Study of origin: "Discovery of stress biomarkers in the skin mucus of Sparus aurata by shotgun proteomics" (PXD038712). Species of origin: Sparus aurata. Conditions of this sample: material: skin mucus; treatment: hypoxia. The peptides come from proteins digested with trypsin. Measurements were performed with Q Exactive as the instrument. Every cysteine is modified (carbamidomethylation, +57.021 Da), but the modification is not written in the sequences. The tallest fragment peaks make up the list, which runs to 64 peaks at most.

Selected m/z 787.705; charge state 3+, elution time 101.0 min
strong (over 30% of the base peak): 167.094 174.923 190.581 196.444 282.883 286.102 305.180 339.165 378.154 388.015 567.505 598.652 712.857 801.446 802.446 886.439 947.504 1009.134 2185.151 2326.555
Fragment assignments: 305.180 -> y3 +GTK, 947.504 -> y9, 712.857 -> y13^2+, 286.102 -> b3-18
Best candidate: ESSVNWSFPDQHSVEVLDGTK
Assignment confidence: 0.60